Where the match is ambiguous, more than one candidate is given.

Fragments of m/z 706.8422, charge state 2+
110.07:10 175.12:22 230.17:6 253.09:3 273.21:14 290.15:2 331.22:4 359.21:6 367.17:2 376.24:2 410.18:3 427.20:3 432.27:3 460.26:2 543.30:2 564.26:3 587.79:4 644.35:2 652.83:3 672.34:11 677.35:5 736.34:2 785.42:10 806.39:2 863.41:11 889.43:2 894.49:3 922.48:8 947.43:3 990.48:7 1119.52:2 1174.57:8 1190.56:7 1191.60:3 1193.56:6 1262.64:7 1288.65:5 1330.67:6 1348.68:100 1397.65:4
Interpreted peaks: 110.07 [immonium H], 175.12 [y1], 230.17 [whole tag], 290.15 [y2], 331.22 [a1], 359.21 [b1], 410.18 [y3-NH3], 427.20 [y3], 432.27 [a2], 460.26 [b2], 543.30 [b3-CH4SO], 564.26 [y4], 672.34 [b4-CH4SO], 677.35 [y5], 736.34 [b4], 785.42 [b5-CH4SO], 806.39 [y6], 889.43 [y7-CH4SO], 922.48 [b6-CH4SO], 990.48 [y8-CH4SO], 1174.57 [b8-CH4SO]
Candidates, best first:
#1 [+229.1629]-ETM[+15.9949]EIHHDR [99%]
Mods: a TMT 6/10/11-plex tag on the N-terminus and oxidation on M3 | Molecular formula: C55[13C]4H94N17[15N]O20S | Explained intensity: 40% | Cleavages seen: 8 of 8 | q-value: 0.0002 | Source protein: Superoxide dismutase [Mn/Fe] 1 (sodA, P0A0J1) | Protein positions: 22-30 | Residues the ladder does not order: none

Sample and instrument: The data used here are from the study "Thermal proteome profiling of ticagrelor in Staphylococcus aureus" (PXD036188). Source species: Staphylococcus aureus. Conditions of this sample: tmt mix: ticagrelor doses and temperatures (2D thermal proteome profiling). The proteins underwent trypsin digestion. Data acquired on Q Exactive.